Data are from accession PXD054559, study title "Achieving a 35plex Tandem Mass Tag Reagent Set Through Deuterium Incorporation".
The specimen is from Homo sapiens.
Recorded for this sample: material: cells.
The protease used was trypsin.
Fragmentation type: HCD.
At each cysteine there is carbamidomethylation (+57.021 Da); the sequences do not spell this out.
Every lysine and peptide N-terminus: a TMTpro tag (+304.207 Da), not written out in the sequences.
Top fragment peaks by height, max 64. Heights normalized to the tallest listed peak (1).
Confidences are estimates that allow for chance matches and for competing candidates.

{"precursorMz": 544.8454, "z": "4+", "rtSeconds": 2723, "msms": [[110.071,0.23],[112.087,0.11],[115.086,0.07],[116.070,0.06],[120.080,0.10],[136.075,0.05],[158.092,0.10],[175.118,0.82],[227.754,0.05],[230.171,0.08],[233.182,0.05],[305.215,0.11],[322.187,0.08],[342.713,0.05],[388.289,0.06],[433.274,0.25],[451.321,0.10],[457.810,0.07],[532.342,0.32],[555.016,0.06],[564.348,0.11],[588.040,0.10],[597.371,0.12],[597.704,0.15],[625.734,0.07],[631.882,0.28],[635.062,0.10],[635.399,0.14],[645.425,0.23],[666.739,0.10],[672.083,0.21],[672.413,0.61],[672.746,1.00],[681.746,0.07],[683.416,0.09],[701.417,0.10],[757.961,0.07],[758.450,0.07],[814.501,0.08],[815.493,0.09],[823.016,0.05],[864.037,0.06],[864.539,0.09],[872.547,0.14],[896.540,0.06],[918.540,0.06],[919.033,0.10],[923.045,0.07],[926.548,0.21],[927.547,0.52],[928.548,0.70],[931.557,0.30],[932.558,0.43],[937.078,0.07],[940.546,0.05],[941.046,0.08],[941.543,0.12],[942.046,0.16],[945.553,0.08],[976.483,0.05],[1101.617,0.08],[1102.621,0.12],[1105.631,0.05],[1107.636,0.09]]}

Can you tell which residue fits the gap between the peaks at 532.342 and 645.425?
Gap: 113.083 | Match: leucine or isoleucine (L/I) | Residue mass: 113.084

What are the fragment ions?
  112.087 imm R-NH3
  158.092 y1-NH3
  175.118 y1
  305.215 whole tag
  433.274 b1
  457.810 b5^2
  532.342 b2
  564.348 b9^3
  597.371 b10^3
  597.704 b10^3 isotope
  631.882 y8^2
  635.062 b11^3
  635.399 b11^3 isotope
  645.425 b3
  701.417 y9-NH3^2
  757.961 y10-NH3^2
  814.501 y11-NH3^2
  823.016 y11^2
  864.037 y12-NH3^2
  864.539 y12-NH3^2 isotope
  872.547 y12^2

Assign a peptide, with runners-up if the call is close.
QVLIRPCSKVIVR
Conf.: 99%
Lower-ranked matches: none

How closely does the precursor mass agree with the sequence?
Error -0.5 ppm vs. calculated m/z 544.8456.

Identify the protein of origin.
Small ribosomal subunit protein uS8 (RPS15A, P62244), residues 24 to 36.